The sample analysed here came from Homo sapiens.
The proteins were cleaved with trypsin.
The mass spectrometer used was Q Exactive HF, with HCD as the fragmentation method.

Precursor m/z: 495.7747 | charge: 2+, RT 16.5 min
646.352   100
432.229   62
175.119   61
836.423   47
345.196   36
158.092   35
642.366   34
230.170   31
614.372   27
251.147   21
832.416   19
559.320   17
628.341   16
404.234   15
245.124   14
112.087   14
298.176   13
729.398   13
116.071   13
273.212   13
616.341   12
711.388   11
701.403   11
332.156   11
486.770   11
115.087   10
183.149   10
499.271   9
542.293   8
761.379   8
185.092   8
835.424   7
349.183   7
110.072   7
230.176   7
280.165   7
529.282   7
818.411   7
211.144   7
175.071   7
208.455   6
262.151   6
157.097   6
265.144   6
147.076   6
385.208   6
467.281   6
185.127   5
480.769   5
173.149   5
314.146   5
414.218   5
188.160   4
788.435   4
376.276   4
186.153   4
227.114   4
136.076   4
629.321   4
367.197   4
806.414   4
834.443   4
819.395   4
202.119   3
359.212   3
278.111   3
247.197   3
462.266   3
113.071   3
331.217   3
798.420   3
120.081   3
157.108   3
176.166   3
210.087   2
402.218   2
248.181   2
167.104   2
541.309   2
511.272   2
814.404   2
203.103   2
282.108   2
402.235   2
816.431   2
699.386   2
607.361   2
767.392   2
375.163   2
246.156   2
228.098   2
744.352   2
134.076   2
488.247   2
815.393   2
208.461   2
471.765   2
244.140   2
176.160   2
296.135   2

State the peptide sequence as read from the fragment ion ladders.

The precursor ion at m/z 495.7747 carries charge 2+, so its neutral mass is 989.535 Da.

For the y series, read from the C-terminus and start from water plus a proton (19.018):
y1 175.119: +156.101 = R
y2 262.151: +87.032 = S
y3 349.183: +87.032 = S
y4 462.266: +113.083 = L/I
y5 559.320: +97.054 = P
y6 646.352: +87.032 = S
Delta mass, final y ion to intact peptide (MH+): 344.19 = D with the terminal +229.16

b series | from N-terminus | start H+ (1.007):
b1 345.196: +344.189 = D with the terminal +229.16
b2 432.229: +87.033 = S
b3 529.282: +97.053 = P
b4 642.366: +113.084 = L/I
b5 729.398: +87.032 = S
b6 816.431: +87.033 = S
From the final b ion to the full peptide (MH+, water subtracted): 156.10 = R

matched_peptide = [TMT6plex]-DSPLSSR; calculated_mass = 989.534 Da. The masses do not tell L from I, so that choice is not read from the ladders.

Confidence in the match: confident
Ion assignments: y1 (175.119), y2 (262.151), y3 (349.183), y4 (462.266), y5 (559.320), y5++ (280.165), y6 (646.352), b1 (345.196), b2 (432.229), b3 (529.282), b4 (642.366), b5 (729.398), b6 (816.431), y1-H2O (157.108), y1-NH3 (158.092), y2-H2O (244.140), y2-NH3 (245.124), y3-NH3 (332.156), y5-H2O (541.309), y5-NH3 (542.293), y6-H2O (628.341), y6-NH3 (629.321), b2-H2O (414.218), b3-H2O (511.272), b5-H2O (711.388), b6-H2O (798.420), a2 (404.234), a4 (614.372), a5 (701.403), a6 (788.435), precursor-H2O++ (486.770), int. SS-CO (147.076), int. SP-CO (157.097), int. SS (175.071), int. PL-CO (183.149), int. SP (185.092), int. PL (211.144), int. SPL (298.176), int. SPLS (385.208), imm R-NH3 (112.087), cleaved tag (230.170)